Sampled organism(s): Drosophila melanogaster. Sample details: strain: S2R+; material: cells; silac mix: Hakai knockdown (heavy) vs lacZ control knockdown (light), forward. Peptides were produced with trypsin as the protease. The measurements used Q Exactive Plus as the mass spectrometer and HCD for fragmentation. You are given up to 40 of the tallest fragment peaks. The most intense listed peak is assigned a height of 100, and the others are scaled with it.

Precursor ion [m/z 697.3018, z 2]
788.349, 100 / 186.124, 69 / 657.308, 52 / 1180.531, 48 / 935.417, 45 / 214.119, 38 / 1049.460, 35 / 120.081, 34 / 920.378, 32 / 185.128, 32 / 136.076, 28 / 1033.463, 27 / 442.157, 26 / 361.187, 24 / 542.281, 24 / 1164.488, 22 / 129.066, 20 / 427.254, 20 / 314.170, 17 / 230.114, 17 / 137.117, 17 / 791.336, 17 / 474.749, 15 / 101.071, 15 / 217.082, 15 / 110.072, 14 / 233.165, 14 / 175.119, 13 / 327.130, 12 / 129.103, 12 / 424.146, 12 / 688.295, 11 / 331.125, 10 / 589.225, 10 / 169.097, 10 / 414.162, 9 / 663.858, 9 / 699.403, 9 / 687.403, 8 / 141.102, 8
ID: GATDNFMDDIER(+10.01)
Est. probability: 99%
Modified residues: a heavy SILAC label on R12 | Elemental formula: C50[13C]6H86N12[15N]4O23S | Precursor mass error: +2.5 ppm | Matched intensity: 54% | Protein match: T-complex protein 1 subunit theta (CCT8, Q7K3J0) | Position in protein: 379-390 | Observed mass: 1392.589 Da
What each peak is:
| m/z | ion |
|---|---|
| 101.071 | a2+ |
| 120.081 | F immonium |
| 129.066 | b2+ |
| 185.128 | y1+ |
| 217.082 | TD internal |
| 230.114 | b3+ |
| 314.170 | y2+ |
| 327.130 | b4-H2O+ |
| 331.125 | TDN internal |
| 427.254 | y3+ |
| 442.157 | b5-NH3+ |
| 542.281 | y4+ |
| 589.225 | b6-NH3+ |
| 657.308 | y5+ |
| 688.295 | p-H2O++ |
| 788.349 | y6+ |
| 935.417 | y7+ |
| 1049.460 | y8+ |
| 1164.488 | y9+ |